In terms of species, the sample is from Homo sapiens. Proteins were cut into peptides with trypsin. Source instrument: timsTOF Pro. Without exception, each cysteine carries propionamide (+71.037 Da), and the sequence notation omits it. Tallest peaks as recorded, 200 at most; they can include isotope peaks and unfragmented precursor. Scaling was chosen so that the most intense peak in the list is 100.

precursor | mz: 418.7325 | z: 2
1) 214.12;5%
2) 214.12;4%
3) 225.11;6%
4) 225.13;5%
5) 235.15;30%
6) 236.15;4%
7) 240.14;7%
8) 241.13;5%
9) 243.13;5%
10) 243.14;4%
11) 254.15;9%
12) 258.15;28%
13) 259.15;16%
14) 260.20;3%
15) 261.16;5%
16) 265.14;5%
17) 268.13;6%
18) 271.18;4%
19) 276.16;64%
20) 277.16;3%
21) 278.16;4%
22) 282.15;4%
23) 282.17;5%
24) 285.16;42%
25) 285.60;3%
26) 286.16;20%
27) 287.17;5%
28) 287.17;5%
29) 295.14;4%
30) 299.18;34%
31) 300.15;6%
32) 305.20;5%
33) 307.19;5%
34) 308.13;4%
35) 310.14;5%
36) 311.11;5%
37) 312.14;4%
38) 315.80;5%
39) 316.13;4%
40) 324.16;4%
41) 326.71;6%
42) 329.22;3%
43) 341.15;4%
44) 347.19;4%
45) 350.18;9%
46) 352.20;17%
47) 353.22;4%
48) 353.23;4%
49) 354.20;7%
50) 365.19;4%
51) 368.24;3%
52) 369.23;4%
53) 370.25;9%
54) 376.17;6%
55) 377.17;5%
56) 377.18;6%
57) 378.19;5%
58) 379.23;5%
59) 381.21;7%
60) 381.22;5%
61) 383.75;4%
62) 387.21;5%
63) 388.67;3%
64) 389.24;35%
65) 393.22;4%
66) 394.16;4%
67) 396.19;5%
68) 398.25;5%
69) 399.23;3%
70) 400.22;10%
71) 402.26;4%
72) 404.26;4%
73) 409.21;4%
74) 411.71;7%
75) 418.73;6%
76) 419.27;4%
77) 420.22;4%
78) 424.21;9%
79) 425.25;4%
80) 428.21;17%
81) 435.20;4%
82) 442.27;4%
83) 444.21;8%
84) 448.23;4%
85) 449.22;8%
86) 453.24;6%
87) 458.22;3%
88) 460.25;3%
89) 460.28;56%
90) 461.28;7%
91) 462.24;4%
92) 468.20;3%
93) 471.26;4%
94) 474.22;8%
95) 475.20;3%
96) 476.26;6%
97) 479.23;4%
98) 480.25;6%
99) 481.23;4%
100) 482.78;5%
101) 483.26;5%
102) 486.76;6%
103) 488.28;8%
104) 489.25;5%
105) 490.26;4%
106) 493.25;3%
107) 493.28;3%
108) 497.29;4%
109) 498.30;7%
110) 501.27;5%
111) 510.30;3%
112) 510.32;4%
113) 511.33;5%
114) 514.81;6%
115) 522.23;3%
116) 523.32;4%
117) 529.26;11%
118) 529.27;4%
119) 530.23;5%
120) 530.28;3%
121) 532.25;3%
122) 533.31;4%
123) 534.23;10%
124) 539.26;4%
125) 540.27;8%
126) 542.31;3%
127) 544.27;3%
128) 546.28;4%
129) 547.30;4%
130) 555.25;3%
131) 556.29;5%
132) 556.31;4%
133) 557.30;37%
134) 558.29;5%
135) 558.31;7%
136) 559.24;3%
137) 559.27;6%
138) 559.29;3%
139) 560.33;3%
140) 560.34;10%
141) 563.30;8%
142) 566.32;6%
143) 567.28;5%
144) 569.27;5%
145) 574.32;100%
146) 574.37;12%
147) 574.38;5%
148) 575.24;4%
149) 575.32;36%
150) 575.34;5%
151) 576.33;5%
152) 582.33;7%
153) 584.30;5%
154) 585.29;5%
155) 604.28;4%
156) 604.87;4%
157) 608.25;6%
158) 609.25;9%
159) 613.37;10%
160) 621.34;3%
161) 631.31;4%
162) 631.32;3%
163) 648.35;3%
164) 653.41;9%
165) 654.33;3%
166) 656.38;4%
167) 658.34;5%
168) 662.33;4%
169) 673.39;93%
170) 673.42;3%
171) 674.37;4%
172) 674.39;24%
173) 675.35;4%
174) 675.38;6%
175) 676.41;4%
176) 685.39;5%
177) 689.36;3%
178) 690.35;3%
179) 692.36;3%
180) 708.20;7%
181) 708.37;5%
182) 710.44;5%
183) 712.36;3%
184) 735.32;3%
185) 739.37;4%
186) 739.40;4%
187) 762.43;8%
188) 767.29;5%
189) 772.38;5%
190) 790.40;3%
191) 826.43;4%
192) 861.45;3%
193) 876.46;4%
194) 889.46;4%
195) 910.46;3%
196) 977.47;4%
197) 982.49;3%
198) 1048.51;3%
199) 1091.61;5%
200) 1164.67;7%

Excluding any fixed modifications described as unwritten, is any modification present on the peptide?
None to report.

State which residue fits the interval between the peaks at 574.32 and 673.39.
Observed difference: 99.07. Matching residue: valine (V). Residue mass: 99.07.

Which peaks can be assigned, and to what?
225.13 is IE-H2O internal, 235.15 is a2+, 243.13 is IE internal, 258.15 is y2-H2O+, 276.16 is y2+, 277.16 is y2+ isotope, 285.16 is VNA internal, 377.18 is b3+, 389.24 is y3+, 418.73 is parent++, 442.27 is y4-H2O+, 448.23 is b4+, 460.28 is y4+, 461.28 is y4+ isotope, 544.27 is b5-NH3+, 556.31 is y5-H2O+, 574.32 is y5+, 673.39 is y6+, 674.39 is y6+ isotope, 690.35 is b6+

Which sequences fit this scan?
YVNAIEK (0.98)

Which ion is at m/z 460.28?
m/z 460.28: y4+, the last 4 residues (AIEK), charge 1+.

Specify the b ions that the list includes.
b3, b4 and b6.